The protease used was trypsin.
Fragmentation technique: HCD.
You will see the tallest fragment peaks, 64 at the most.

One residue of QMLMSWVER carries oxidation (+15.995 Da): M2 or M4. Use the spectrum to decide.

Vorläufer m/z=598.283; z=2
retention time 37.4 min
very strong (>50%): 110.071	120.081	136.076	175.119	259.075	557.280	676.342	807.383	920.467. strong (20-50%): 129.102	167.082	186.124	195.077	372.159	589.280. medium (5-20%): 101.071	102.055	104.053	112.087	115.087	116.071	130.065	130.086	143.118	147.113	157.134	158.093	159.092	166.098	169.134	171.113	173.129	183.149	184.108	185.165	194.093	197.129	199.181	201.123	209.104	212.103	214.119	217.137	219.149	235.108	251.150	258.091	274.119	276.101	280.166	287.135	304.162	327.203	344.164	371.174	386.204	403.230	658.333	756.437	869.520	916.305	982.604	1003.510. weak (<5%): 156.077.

Localization to M2 is in line with b2 at 276.101, y6 at 807.383 and y7 at 920.467; localization to M4 is not. It is on M2, making the peptide QM(ox)LMSWVER.

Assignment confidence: confident
Labelled peaks: 101.071 a1 | 102.055 imm E | 104.053 imm M | 112.087 imm R-17 | 158.093 y1-17 | 159.092 imm W | 175.119 y1 | 212.103 b2-64 | 258.091 b2-18 | 259.075 b2-17 | 274.119 int. SW | 276.101 b2 | 287.135 y2-17 | 304.162 y2 | 371.174 b3-18 | 372.159 b3-17 | 386.204 y3-17 | 403.230 y3 | 589.280 precursor-18^2 | 658.333 y5-18 | 676.342 y5 | 807.383 y6 | 920.467 y7 | 1003.510 y8-64
Probably co-isolated: NVLINASPIVR, 2+, precursor 598.36. Ions: 214.119 b2 | 327.203 b3 | 756.437 y7 | 869.520 y8 | 982.604 y9